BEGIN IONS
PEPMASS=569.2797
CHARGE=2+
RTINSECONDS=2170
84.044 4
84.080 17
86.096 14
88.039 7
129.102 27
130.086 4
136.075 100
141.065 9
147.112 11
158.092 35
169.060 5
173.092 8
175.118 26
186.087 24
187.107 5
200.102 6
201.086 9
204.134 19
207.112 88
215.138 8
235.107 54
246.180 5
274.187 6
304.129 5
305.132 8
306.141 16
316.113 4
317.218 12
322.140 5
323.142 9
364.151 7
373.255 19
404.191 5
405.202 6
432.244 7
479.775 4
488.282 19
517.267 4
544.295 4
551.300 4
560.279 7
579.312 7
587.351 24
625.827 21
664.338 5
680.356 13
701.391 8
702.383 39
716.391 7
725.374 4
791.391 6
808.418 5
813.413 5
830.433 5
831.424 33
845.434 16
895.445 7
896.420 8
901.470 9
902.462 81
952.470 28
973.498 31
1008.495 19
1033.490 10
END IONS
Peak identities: 147.112 y1; 204.134 y2; 317.218 y3; 432.244 y4; 579.312 y5; 680.356 y6; 808.418 y7; 895.445 y8; 952.470 y9; 186.087 b2; 129.102 y1-H2O; 130.086 y1-NH3; 187.107 y2-NH3; 791.391 y7-NH3; 169.060 b2-NH3; 158.092 a2; 364.151 int TFD; 84.044 imm(Q-NH3); 84.080 imm(K-NH3); 86.096 imm(L/I); 88.039 imm(D)
Putative peptide: NAGSQTFDIGK
Conf.: 99%
Formula: C48H76N14O18 | Precursor mass error: -1.2 ppm | Bonds covered: 9 of 10 | Order not fixed by the main ion series: N1-A2

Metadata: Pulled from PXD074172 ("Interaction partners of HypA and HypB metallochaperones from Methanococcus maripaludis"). Sample: Methanococcus maripaludis. Sample details: material: Strep-Tactin affinity-purified protein complexes. Proteolysis: trypsin. Spectra from Orbitrap Fusion Lumos.